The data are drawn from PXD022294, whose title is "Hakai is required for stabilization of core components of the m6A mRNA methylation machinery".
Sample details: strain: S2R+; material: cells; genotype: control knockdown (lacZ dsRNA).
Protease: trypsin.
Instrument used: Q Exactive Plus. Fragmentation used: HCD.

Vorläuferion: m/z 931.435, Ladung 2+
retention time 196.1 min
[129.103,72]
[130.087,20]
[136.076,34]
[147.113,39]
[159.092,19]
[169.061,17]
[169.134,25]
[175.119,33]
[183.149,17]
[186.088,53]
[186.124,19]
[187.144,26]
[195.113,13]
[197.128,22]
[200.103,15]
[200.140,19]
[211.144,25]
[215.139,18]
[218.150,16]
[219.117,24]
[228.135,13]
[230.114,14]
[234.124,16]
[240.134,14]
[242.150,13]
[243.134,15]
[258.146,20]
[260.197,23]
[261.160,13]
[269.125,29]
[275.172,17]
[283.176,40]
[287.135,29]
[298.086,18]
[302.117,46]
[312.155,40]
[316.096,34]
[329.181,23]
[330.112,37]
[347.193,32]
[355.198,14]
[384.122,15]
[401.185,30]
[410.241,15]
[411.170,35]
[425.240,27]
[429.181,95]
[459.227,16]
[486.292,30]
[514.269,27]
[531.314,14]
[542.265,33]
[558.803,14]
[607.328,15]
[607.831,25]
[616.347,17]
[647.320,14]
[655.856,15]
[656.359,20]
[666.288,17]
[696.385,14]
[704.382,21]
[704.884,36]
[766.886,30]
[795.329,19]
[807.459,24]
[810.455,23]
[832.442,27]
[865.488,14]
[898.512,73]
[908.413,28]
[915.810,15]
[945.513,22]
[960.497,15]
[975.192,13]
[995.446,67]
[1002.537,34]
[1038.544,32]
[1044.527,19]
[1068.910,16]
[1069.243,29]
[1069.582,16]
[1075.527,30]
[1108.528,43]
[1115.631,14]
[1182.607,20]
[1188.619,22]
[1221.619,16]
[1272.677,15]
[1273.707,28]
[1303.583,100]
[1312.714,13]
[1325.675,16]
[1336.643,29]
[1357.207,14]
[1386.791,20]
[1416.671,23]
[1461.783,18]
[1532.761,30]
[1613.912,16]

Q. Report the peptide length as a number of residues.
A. Residue count: 15.

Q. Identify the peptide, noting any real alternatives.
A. TC[+125.0477]PVDLLSLENETM[+15.9949]R 0.98

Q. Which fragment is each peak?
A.
y_1 +R: 175.119
y_5: 666.288
y_6 +E: 795.329
y_7 +L: 908.413
y_8 +S: 995.446
y_9 +L: 1108.528
y_10 +L: 1221.619
y_11 +D: 1336.643
y_13 +PV: 1532.761
y_13++: 766.886
b_2 +TC[+125.0477]: 330.112
y_9-CH4SO: 1044.527
a_2: 302.117

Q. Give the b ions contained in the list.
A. b2.

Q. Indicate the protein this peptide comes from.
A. ATP-dependent chromatin assembly factor large subunit (Acf, Q9V9T4), residues 818 to 832.

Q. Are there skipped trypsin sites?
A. Missed sites: 0.